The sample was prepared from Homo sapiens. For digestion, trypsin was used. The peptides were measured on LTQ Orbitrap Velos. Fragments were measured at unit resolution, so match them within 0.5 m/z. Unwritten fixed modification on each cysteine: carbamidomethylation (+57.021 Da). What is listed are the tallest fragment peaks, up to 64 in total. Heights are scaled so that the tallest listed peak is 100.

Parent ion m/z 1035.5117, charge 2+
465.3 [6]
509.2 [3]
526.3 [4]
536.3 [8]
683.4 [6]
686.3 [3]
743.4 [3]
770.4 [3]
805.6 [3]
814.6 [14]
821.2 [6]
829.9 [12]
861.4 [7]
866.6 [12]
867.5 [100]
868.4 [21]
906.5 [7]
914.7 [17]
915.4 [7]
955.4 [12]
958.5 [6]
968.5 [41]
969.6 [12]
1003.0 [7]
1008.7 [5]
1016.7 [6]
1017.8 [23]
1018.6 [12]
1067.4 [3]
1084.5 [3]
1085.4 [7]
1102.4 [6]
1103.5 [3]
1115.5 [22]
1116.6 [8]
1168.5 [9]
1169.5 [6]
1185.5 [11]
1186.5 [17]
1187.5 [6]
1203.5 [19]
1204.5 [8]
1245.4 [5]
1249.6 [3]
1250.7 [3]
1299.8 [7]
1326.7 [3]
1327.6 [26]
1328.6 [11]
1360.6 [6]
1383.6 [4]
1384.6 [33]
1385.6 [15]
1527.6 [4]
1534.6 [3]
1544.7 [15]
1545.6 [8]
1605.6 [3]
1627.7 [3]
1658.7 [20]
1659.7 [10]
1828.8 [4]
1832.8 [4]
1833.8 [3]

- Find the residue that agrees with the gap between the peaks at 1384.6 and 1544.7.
  The gap amounts to 160.1; the matching residue is cysteine (C) with carbamidomethylation at residue mass 160.0.

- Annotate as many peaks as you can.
  - 465.3: y4
- 536.3: y5
- 683.4: y6
- 770.4: y7
- 867.5: y8
- 968.5: y9
- 1115.5: y10
- 1327.6: y12
- 1384.6: y13
- 1544.7: y14
- 1658.7: y15
- 829.9: y15^2
- 1828.8: y17
- 914.7: y17^2
- 526.3: b5
- 686.3: b6
- 743.4: b7
- 955.4: b9
- 1102.4: b10
- 1203.5: b11
- 1534.6: b14
- 1605.6: b15
- 1832.8: b17
- 1527.6: y14-17
- 509.2: b5-17
- 1084.5: b10-18
- 1085.4: b10-17
- 1185.5: b11-18
- 1186.5: b11-17
- 868.4: y8 isotope
- 969.6: y9 isotope
- 1103.5: b10 isotope
- 1116.6: y10 isotope
- 1187.5: b11-17 isotope
- 1204.5: b11 isotope
- 1328.6: y12 isotope
- 1385.6: y13 isotope
- 1545.6: y14 isotope
- 1659.7: y15 isotope
- 1833.8: b17 isotope

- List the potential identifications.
  1) LQGINCGPDFTPSFANLGR[Label:13C(6)] - high, 99%

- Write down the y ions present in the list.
  y4, y5, y6, y7, y8, y9, y10, y12, y13, y14, y15 and y17.

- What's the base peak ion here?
  m/z 867.5 is due to y8, that is, the last 8 residues (PSFANLGR), charge 1+.